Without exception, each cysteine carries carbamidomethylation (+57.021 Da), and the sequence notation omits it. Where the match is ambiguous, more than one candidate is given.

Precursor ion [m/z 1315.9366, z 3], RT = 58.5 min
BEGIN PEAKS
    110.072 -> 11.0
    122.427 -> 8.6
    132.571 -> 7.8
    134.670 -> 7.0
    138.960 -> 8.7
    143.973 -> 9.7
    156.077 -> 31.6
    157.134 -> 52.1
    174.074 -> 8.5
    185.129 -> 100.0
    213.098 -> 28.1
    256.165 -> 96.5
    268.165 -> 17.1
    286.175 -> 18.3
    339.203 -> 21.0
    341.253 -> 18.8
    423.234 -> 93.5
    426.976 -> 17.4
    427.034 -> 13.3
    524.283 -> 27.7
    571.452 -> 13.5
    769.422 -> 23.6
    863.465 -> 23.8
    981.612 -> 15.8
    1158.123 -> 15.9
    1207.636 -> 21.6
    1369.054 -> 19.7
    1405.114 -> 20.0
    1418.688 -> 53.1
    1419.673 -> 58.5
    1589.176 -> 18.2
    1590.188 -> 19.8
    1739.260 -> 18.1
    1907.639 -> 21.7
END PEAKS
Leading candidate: ALALTGNQGIEAAMDWLM[+15.9949]EHEDDPDVDEPLETPLGH
Assignment confidence: 0.45
Close rivals: ALALTGNQGIEAAM[+15.9949]DWLMEHEDDPDVDEPLETPLGH, 0.45
Explained peaks for the first candidate: 110.07 immonium H, 156.08 y1+, 157.13 a2+, 185.13 b2+, 213.10 y2+, 256.17 b3+, 268.17 int PLG, 286.18 int ALT, 423.23 y4+, 524.28 y5+, 769.42 b8+, 863.47 y8+, 1418.69 y13+, 1589.18 y28++

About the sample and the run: Species: Homo sapiens. These are HCD spectra.